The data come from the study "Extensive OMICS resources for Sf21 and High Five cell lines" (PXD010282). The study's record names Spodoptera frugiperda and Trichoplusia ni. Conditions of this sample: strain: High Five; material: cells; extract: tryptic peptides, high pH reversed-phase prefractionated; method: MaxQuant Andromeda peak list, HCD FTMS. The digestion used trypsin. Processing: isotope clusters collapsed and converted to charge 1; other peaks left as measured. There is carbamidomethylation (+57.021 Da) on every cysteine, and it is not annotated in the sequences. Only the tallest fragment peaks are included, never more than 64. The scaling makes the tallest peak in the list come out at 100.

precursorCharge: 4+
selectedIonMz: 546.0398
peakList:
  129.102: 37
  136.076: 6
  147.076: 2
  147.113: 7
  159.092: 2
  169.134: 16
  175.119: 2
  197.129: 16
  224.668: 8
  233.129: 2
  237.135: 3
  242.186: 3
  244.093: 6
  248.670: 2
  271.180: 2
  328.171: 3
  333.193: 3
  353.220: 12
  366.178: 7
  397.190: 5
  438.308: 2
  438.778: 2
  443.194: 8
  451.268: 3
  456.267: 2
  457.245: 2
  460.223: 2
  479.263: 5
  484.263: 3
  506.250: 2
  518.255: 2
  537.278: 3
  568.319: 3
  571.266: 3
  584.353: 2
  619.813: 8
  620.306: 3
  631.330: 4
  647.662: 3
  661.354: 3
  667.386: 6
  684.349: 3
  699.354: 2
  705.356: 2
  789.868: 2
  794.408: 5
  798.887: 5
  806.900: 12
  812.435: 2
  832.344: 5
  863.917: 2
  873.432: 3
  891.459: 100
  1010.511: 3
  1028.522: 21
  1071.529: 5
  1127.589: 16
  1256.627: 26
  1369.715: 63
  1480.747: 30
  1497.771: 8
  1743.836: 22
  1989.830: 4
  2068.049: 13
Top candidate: IKPVMN(+0.98)QIEVHPYLNQEK (prob. 95%)
PTMs: deamidation on N6 | Calculated mass: 2180.1300 Da | Bonds covered: 13 of 17 | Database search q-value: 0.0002 | Organism: Trichoplusia ni | Observed mass: 2180.130 Da | Stretches of unproven order: P3-V4, Y13-L14, N15-E17
Matched peaks: y1 at 147.11; y4 at 518.26; y6 at 794.41; y7 at 891.46; y8 at 1028.52; y9 at 1127.59; y10 at 1256.63; y11 at 1369.72; y11+++ at 457.25; y12 at 1497.77; y13++ at 806.90; y14 at 1743.84; y17 at 2068.05; b2 at 242.19; b4 at 438.31; b7 at 812.44; y1-H2O at 129.10; y8-H2O at 1010.51; y8-NH3++ at 506.25; y10-H2O++ at 619.81; y10-NH3++ at 620.31; y12-NH3 at 1480.75; y14-NH3++ at 863.92; b10-H2O++ at 568.32; internal PV-CO at 169.13; internal PV at 197.13; internal VH at 237.14; internal N(+0.98)Q at 244.09; internal PVM at 328.17; internal EVH at 366.18; internal PVMN(+0.98) at 443.19; internal KPVM at 456.27; internal IEVH at 479.26; imm(Y) at 136.08